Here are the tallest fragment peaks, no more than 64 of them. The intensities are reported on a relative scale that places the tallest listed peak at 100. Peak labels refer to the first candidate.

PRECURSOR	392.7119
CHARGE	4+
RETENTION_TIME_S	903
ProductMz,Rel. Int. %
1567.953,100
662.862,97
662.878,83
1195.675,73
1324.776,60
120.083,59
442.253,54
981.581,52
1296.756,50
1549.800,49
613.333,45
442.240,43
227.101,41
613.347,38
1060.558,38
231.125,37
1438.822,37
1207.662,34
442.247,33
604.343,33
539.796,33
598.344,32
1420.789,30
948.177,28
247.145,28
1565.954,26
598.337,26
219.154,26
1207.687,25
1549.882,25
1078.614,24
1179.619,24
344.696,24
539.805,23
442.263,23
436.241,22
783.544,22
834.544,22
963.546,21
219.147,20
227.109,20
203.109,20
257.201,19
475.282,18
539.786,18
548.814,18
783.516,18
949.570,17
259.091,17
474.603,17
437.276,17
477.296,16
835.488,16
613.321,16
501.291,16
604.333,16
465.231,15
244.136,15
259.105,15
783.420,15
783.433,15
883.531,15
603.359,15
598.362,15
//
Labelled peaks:
662.862  b11^2+
1195.675  b10
120.083  imm(F)
981.581  b8
227.101  y2-NH3
1060.558  y9-H2O
442.247  b11^3+
539.796  y9^2+
598.344  b10^2+
247.145  b2
219.147  a2
474.603  b12^3+
603.359  b5
Leading candidate: VFDKLKHLVDEPQ
Match confidence: near certain
Other contenders: none in contention
Modified residues: none; Chemical formula: C72H114N18O21; Mass error: -14.1 ppm; Cleavages seen: 7 of 12; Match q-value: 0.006; Protein: Albumin (ALB, P02769); Taxon: Bos taurus; Observed mass: 1566.818 Da; Order taken from the database: V1-F2, D3-K4, K6-L8, V9-D10

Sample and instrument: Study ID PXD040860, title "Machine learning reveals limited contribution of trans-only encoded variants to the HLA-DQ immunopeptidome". The sample analysed here came from Homo sapiens. Sample conditions: run type: fraction series; strain: IHW09004; material: HLA-homozygous B lymphoblastoid cells; medium: RPMI with 15% fetal bovine serum and sodium pyruvate; extract: HLA-DQ-bound peptides (SPVL3 antibody affinity eluate); fraction: RP-HPLC fraction 20. No enzymatic digestion preceded the measurement of these peptides. Acquisition instrument: TripleTOF 5600.